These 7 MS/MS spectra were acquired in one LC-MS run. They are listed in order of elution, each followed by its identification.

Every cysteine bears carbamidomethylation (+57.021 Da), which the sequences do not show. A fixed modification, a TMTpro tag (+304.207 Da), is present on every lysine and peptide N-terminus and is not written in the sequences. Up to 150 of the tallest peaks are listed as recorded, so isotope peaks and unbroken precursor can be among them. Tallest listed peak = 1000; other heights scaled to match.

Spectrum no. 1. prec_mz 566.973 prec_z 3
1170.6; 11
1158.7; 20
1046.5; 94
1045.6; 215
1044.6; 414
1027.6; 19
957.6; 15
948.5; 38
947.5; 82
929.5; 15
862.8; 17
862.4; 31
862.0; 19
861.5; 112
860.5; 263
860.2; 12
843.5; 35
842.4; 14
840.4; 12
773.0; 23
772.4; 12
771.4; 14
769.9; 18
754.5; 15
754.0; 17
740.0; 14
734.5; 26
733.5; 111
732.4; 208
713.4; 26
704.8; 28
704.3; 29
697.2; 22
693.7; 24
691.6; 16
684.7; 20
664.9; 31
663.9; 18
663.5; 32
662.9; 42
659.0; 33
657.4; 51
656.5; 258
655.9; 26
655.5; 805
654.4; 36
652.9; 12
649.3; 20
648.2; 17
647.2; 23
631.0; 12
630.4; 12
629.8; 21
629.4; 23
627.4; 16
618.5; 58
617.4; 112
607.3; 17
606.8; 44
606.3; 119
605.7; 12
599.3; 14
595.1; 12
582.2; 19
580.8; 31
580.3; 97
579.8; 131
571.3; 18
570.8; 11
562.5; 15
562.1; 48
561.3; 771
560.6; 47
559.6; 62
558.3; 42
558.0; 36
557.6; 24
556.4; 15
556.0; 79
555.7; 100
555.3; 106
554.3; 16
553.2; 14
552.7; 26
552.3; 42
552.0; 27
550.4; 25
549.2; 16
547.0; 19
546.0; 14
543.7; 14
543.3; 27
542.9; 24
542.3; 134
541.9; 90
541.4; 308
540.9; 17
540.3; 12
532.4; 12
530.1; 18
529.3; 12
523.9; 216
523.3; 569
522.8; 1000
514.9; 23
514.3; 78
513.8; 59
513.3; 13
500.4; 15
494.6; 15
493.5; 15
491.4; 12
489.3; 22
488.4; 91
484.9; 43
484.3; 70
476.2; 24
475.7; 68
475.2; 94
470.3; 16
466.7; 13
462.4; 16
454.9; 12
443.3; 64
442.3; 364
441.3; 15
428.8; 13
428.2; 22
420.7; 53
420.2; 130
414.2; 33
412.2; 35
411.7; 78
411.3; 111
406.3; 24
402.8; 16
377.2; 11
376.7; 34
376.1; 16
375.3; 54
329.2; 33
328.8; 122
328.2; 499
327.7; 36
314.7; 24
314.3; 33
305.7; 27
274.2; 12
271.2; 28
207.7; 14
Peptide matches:
* HVNPSQDELTVR - secure
Cleavages seen: 10 of 11 | Protein: Adhesion G-protein coupled receptor G2 (EGK_20311, A0A8J8Y8Z3) | Measured neutral mass: 1697.897 Da | Order not fixed by the main ion series: V11-R12
Matched peaks:
375.3  y3
488.4  y4
617.4  y5
732.4  y6
860.5  y7
947.5  y8
1044.6  y9
522.8  y9 2+
579.8  y10 2+
629.4  y11 2+
442.3  b1
541.4  b2
655.5  b3
328.2  b3 2+
420.2  b5 2+
484.3  b6 2+
541.9  b7 2+
606.3  b8 2+
662.9  b9 2+
713.4  b10 2+
475.2  b6-H2O 2+
561.3  p-H2O 3+
443.3  b1 iso1
489.3  y4 iso1
618.5  y5 iso1
733.5  y6 iso1
861.5  y7 iso1
948.5  y8 iso1
1045.6  y9 iso1

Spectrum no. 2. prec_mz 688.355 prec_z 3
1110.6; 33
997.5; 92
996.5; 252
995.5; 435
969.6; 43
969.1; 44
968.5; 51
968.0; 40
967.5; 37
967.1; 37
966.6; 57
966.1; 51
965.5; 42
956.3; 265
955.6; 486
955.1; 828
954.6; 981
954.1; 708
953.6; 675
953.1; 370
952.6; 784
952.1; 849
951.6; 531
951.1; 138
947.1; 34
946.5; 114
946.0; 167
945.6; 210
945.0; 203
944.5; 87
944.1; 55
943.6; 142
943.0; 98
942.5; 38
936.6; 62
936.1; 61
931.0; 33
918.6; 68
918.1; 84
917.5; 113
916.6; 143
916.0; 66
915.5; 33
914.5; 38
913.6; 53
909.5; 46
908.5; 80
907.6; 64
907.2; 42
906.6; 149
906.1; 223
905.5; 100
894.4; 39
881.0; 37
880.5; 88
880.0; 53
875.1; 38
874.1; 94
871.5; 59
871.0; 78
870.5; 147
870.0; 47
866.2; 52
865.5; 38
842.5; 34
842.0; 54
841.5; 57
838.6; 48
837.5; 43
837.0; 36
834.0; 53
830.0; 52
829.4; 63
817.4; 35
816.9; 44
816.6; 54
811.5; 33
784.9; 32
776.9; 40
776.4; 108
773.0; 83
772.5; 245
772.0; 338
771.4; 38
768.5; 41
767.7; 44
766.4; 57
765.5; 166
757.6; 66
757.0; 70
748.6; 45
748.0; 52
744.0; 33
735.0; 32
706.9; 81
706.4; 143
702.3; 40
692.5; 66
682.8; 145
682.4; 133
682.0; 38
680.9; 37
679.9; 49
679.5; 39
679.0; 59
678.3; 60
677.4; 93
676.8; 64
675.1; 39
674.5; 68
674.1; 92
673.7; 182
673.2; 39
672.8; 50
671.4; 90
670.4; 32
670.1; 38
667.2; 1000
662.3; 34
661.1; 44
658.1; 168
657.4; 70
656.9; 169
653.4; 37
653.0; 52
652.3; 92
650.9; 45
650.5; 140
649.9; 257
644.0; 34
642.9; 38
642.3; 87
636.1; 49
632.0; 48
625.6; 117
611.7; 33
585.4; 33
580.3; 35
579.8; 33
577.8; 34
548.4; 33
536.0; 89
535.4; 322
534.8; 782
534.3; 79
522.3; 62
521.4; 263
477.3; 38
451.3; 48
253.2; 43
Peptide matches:
* TDKDTEITCSER - secure
Cleavages seen: 8 of 11 | Measured neutral mass: 2062.043 Da | Order not fixed by the main ion series: T1-D2, T8-S10
Matched peaks:
652.3  y5
765.5  y6
894.4  y7
995.5  y8
1110.6  y9
772.0  y10 2+
521.4  b2
534.8  b4 2+
649.9  b6 2+
706.4  b7 2+
880.5  b10 2+
945.0  b11 2+
522.3  b2 iso1
766.4  y6 iso1
996.5  y8 iso1

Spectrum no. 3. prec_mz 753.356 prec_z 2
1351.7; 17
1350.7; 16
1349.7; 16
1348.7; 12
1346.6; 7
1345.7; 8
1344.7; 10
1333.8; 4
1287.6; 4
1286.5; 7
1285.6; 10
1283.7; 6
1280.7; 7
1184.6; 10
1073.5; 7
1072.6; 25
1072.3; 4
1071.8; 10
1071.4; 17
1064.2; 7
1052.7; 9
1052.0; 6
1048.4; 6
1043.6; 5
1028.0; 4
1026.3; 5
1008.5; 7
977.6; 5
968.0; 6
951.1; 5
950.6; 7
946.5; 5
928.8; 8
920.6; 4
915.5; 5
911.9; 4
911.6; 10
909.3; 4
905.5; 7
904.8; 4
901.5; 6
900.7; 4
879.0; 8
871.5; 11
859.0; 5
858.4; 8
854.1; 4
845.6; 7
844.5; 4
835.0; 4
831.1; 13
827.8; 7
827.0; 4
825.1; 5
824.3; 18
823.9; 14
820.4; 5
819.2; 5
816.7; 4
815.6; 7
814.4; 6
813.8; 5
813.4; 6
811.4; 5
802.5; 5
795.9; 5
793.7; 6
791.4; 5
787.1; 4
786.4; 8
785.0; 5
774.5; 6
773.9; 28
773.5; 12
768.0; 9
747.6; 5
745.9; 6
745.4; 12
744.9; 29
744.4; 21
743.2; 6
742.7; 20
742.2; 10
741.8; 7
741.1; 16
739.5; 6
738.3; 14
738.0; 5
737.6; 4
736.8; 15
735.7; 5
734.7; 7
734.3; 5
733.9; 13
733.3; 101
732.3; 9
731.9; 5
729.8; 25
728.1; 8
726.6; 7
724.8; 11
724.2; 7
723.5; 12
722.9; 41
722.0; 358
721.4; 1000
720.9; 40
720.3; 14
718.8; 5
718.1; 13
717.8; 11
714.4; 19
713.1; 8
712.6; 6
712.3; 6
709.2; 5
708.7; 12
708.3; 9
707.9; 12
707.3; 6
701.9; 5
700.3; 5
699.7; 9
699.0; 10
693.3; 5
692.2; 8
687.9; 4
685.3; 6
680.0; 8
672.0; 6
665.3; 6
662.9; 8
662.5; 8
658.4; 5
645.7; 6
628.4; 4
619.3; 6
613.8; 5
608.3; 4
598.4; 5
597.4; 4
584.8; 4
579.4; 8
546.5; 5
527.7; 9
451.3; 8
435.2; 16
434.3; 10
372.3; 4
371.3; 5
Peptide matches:
* EYCNAEIM(+15.99)R - probable
Cleavages seen: 1 of 8 | Measured neutral mass: 1504.697 Da | Order not fixed by the main ion series: Y2-R9
Matched peaks:
1072.6  y8
744.4  p-H2O 2+
1073.5  y8 iso1

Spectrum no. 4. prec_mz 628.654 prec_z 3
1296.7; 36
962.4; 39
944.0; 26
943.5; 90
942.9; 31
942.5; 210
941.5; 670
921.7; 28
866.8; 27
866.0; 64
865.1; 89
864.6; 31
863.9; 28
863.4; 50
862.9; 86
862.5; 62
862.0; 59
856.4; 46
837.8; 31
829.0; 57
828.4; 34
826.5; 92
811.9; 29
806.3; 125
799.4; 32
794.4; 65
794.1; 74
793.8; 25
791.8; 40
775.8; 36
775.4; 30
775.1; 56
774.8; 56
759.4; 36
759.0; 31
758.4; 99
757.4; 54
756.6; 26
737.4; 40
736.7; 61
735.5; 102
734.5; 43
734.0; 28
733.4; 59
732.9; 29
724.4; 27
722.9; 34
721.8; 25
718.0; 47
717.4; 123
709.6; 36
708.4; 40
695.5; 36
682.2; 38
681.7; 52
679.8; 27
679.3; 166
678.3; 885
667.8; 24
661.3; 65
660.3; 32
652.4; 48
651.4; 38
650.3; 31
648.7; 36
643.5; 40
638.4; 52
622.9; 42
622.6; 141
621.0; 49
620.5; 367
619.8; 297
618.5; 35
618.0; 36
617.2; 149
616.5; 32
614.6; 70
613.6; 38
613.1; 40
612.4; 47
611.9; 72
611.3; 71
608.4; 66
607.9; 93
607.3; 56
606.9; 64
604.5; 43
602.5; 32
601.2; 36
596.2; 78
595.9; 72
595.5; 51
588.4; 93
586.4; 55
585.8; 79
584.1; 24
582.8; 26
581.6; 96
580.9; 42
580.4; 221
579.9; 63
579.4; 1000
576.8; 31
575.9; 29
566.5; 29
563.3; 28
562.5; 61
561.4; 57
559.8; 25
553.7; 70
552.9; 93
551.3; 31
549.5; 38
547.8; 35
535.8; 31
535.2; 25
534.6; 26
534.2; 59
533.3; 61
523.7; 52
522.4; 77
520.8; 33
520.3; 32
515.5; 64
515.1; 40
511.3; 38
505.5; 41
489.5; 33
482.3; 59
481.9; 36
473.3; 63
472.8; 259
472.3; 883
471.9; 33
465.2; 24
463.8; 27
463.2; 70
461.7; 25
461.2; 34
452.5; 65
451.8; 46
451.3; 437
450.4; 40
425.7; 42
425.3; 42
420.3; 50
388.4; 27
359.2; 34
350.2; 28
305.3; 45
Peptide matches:
* DVFCDPEEHK - probable
Cleavages seen: 5 of 9 | Measured neutral mass: 1882.940 Da | Order not fixed by the main ion series: D1-C4, P6-E7
Matched peaks:
451.3  y1
588.4  y2
717.4  y3
472.3  y5 2+
826.5  b4
941.5  b5
638.4  a3
622.6  p-H2O 3+
942.5  b5 iso1

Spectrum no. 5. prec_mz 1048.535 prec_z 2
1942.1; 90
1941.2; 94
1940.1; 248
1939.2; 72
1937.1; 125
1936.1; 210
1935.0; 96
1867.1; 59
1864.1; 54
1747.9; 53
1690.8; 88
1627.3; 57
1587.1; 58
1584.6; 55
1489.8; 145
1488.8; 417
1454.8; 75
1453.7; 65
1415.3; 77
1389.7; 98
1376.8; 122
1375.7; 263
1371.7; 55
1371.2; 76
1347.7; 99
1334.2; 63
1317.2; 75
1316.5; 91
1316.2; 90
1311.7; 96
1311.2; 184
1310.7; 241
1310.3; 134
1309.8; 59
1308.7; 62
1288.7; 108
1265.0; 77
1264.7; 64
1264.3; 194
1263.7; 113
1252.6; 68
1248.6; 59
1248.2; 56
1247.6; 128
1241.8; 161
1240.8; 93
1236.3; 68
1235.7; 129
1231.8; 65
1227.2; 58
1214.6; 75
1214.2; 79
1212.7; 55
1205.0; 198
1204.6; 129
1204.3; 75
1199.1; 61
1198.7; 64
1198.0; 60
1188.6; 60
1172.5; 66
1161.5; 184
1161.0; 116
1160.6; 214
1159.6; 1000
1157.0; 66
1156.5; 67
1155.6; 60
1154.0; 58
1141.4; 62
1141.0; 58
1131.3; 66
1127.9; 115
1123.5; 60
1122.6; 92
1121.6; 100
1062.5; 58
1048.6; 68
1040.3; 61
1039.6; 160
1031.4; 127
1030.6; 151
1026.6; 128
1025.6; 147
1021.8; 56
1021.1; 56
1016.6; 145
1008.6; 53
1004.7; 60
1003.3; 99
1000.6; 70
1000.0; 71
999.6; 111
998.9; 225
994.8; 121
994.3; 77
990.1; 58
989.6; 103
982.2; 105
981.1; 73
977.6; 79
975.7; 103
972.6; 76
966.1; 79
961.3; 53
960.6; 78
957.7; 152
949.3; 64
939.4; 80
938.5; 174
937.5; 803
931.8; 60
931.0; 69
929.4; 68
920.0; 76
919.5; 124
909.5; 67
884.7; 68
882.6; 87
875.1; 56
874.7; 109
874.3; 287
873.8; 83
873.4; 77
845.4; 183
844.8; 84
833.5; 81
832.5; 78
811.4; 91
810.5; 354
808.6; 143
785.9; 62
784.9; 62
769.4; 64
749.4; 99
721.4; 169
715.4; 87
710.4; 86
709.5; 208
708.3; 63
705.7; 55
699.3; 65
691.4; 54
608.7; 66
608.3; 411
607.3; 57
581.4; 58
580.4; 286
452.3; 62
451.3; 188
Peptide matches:
* TSDISEPSPESSILSSR - probable
Cleavages seen: 8 of 16 | Measured neutral mass: 2095.055 Da | Order not fixed by the main ion series: S2-D3, P7-S8, P9-E10, S11-L14, S15-R17
Matched peaks:
749.4  y7
975.7  y9
1159.6  y11
1288.7  y12
1375.7  y13
1488.8  y14
1690.8  y16
608.3  b3
721.4  b4
808.6  b5
937.5  b6
1121.6  b8
1347.7  b10
1747.9  b14
919.5  b6-H2O
1016.6  b7-H2O
909.5  a6
580.4  a3 or y11 2+
1039.6  p-H2O 2+
938.5  b6 iso1
1160.6  y11 iso1
1376.8  y13 iso1
1489.8  y14 iso1

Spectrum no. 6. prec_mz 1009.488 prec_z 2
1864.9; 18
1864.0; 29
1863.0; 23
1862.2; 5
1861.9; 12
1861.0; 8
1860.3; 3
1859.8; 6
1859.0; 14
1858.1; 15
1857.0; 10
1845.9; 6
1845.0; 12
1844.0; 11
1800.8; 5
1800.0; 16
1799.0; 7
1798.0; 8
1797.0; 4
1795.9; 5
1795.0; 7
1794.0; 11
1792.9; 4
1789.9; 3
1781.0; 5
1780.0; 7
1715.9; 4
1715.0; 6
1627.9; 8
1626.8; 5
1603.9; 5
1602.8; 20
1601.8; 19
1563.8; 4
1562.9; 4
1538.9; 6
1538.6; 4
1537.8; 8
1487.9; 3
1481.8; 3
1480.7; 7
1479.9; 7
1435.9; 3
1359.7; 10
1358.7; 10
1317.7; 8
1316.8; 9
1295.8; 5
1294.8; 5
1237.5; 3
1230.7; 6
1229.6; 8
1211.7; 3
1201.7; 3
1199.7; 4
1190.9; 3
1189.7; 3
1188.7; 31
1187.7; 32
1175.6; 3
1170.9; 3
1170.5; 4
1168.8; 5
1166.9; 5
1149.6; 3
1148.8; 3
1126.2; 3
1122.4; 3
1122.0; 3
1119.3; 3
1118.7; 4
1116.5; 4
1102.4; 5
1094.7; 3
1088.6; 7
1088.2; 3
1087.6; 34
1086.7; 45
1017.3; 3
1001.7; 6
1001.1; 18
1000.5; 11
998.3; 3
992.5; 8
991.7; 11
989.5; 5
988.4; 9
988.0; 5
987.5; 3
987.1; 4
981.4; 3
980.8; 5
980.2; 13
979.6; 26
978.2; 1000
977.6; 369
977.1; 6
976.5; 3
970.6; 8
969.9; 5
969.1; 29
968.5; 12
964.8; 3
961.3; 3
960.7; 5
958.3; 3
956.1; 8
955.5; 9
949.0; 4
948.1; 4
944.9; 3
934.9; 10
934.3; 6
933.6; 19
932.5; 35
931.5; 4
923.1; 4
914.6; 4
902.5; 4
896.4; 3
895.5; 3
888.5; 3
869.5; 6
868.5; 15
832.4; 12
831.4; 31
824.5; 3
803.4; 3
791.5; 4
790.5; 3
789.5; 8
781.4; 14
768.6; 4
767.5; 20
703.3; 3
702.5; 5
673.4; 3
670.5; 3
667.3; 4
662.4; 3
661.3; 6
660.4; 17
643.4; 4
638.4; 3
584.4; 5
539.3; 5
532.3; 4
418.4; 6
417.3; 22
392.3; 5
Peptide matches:
* SM(+15.99)YETPSLEQDLER - probable
Cleavages seen: 3 of 13 | Measured neutral mass: 2016.961 Da | Order not fixed by the main ion series: S1-E4, P6-D11, L12-R14
Matched peaks:
417.3  y3
1086.7  y9
1187.7  y10
831.4  b4
932.5  b5
418.4  y3 iso1
832.4  b4 iso1
933.6  b5 iso1
1087.6  y9 iso1

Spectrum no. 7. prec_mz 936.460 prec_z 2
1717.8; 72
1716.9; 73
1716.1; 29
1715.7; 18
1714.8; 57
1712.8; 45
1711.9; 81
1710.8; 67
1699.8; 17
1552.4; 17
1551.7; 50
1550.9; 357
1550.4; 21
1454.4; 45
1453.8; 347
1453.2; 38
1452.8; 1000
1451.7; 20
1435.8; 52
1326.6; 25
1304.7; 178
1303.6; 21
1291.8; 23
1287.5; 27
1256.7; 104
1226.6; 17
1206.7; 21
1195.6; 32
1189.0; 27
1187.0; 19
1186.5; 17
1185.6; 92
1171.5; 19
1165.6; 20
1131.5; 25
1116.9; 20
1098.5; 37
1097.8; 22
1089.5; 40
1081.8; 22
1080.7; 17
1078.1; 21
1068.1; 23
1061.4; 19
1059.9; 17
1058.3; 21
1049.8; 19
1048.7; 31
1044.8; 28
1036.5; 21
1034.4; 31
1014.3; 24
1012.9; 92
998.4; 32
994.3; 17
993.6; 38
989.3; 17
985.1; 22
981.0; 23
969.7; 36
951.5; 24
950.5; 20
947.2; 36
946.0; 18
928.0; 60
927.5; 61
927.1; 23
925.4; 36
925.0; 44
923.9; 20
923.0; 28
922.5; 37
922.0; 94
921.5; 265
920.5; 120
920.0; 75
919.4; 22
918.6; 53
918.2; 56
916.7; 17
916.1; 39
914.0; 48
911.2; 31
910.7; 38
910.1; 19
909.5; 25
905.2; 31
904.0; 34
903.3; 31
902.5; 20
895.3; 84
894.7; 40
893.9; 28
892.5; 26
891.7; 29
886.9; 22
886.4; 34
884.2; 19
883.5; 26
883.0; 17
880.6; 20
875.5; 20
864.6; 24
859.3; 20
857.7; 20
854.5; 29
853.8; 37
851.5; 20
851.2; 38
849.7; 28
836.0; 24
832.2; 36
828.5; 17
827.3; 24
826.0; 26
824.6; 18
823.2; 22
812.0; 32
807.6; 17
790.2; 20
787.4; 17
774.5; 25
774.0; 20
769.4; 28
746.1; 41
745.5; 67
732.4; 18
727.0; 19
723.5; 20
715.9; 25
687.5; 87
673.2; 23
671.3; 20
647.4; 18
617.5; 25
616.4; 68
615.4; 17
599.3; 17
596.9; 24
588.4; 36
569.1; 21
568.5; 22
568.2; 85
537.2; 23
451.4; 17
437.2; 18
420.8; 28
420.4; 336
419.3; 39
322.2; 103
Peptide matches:
* DPVASTSNLDMDFR - secure
Cleavages seen: 7 of 13 | Measured neutral mass: 1870.905 Da | Order not fixed by the main ion series: P2-V3, T6-D10, F13-R14
Matched peaks:
322.2  y2
437.2  y3
568.2  y4
1098.5  y9
1185.6  y10
1256.7  y11
1452.8  y13
420.4  b1
616.4  b3
687.5  b4
774.5  b5
1304.7  b10
1435.8  b11
1550.9  b12
419.3  y3-H2O
588.4  a3
617.5  b3 iso1
1186.5  y10 iso1
1551.7  b12 iso1

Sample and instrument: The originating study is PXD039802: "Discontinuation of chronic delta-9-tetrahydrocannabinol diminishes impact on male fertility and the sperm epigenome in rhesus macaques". organism=Macaca mulatta. The sample: run type: fraction series; material: seminal fluid; mixed conditions: pre-THC, moderate THC, heavy THC and post-discontinuation samples plus pooled reference. Proteolysis: trypsin. Instrument for these spectra: Orbitrap Fusion. Expect fragment mass errors of up to 0.5 m/z.